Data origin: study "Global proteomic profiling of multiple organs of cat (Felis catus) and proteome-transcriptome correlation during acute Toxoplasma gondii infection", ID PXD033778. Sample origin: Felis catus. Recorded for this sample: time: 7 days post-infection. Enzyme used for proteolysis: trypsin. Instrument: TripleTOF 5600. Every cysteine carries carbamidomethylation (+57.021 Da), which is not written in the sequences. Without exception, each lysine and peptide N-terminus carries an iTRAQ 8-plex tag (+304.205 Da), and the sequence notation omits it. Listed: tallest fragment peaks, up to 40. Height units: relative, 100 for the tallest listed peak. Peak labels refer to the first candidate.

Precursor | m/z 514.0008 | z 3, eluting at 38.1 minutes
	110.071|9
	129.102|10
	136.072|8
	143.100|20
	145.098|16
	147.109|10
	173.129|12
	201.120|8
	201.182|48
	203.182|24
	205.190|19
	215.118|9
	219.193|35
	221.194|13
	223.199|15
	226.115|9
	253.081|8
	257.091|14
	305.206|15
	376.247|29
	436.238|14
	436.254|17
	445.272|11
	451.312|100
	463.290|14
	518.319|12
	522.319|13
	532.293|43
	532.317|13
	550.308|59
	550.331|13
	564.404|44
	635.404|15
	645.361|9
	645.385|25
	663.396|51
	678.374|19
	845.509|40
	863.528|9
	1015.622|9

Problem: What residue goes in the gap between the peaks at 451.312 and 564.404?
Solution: A residue mass of 113.084, that of leucine or isoleucine (L/I), matches the observed gap of 113.092.

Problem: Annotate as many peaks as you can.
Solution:
451.312,y1 +K
564.404,y2 +L
376.247,b1 +A
463.290,b2 +S
550.308,b3 +S
663.396,b4 +L
863.528,b6 +IS
445.272,b2-H2O
532.293,b3-H2O
645.385,b4-H2O
845.509,b6-H2O
522.319,a3
635.404,a4

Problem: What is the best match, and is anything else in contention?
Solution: ASSLISLLK - 99%

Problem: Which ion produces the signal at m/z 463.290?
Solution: The peak at m/z 463.290 comes from b2, that is, the first 2 residues (AS), charge 1+.